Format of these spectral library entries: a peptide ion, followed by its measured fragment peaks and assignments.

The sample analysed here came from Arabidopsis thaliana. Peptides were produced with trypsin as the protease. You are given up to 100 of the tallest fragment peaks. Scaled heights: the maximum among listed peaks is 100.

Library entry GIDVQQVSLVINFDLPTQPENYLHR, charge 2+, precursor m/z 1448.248
```text
143.116[2] a2
171.112[2] b2
175.118[11] y1
187.107[4] VS internal
215.101[2] DV internal
228.133[4] VQ internal
240.096[3]
257.122[6] QQ internal
286.138[12] b3
312.176[10] y2
339.165[4]
343.159[4] DVQ internal
356.190[8] VQQ internal
357.217[3]
385.205[8] b4
396.185[2]
425.260[5] y3
455.259[2] VQQV internal
471.216[4] DVQQ internal
496.240[4] b5-NH3
513.263[7] b5
527.313[2]
538.291[2]
553.259[2] PTQPE internal
567.313[4]
570.287[6]
588.321[6] y4
595.307[2]
612.327[3]
624.292[3] b6-NH3
627.301[3]
638.354[2]
641.321[10] b6
655.372[2]
666.385[2]
685.342[2] y5-NH3
695.366[4]
702.363[11] y5
712.385[3]
722.380[4] b7-H2O
723.366[6] b7-NH3
740.388[20] b7
752.381[3]
754.431[2]
770.398[2]
779.477[4]
809.415[5] b8-H2O
823.432[4]
827.421[10] b8
869.463[5]
894.488[2]
905.477[4]
911.423[3] y7-NH3
922.489[14] b9-H2O
928.456[59] y7
940.504[14] b9
991.540[2]
1021.561[8] b10-H2O
1039.574[22] b10
1056.516[8] y8
1134.633[4]
1152.652[9] b11
1157.563[5] y9
1183.099[4]
1191.626[6]
1237.597[7] y10-NH3
1254.615[100] y10
1266.693[2] b12
1301.703[8]
1305.678[9] y22²⁺
1344.715[7]
1349.676[4] y11-H2O
1363.196[6] y23²⁺
1367.700[69] y11
1396.750[2] b13-NH3
1413.764[5] b13
1430.224[5]
1439.734[38] precursor-NH3²⁺
1465.715[2]
1482.728[27] y12
1511.748[2]
1528.786[8] b14
1562.347[12]
1629.789[26] y13
1641.866[7] b15
1726.809[8] y14-NH3
1743.831[73] y14
1754.822[2]
1856.916[91] y15
1867.883[3]
1891.907[19]
1938.962[3] y16-NH3
1955.980[51] y16
1968.019[4] b18
2138.082[7] y18-H2O
2156.098[74] y18
2255.168[22] y19
2365.195[3] y20-H2O
2383.239[6] y20
2721.359[8] b24
```
Confidence: 0.99

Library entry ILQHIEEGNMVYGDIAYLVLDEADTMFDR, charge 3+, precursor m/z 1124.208
```text
146.685[1]
157.133[2] IA-CO internal
169.133[1]
173.128[2]
175.118[13] y1
183.148[2]
185.090[1]
185.127[2] IA internal
201.123[2] DI-CO internal
213.160[4] LV internal
216.098[2]
227.101[2]
228.133[3]
229.117[2] DI internal
230.113[1]
235.107[3] AY internal
247.110[50]
272.124[2]
277.153[3] YL internal
283.143[2]
287.135[2]
290.144[5] y2
334.141[4]
336.121[13]
348.191[4] IAY internal
357.176[4] GDIA internal
358.151[2]
372.189[2]
395.189[2]
413.337[2]
421.207[3]
431.193[20]
432.205[4]
435.186[6] VYGD internal
437.213[12] y3
449.205[3]
463.206[2]
492.292[3] b4
517.763[4] b9²⁺
568.256[16] y4
578.264[12]
580.258[3]
583.285[18] b10²⁺
605.379[5] b5
613.312[3]
617.307[3]
632.819[10] b11²⁺
633.320[13] b11²⁺ iso1
669.298[21] y5
700.339[3]
714.352[5] b12²⁺
720.272[3]
734.414[5] b6
743.369[3]
777.386[4]
784.326[25] y6
791.863[3] b14-NH3²⁺
800.371[40] b14²⁺
809.415[3]
817.415[3]
827.401[5]
835.890[8]
841.430[14]
842.919[13]
855.369[27] y7
883.921[4] b16-NH3²⁺
892.439[38] b16²⁺
917.409[3]
924.463[4]
965.468[4] b17-NH3²⁺
973.969[23] b17²⁺
984.404[33] y8
988.500[3]
996.530[7]
1034.524[18] b9
1052.542[4]
1071.501[3]
1081.430[4] y9-H2O
1099.429[90] y9
1165.561[33] b10
1169.562[4]
1212.515[100] y10
1217.559[4] y21-NH3²⁺
1247.641[4]
1264.629[40] b11
1287.647[4]
1311.578[72] y11
1361.656[4]
1391.661[14]
1424.665[46] y12
1587.730[29] y13
1599.729[28] b14
1783.867[22] b16
```
Confidence: 0.99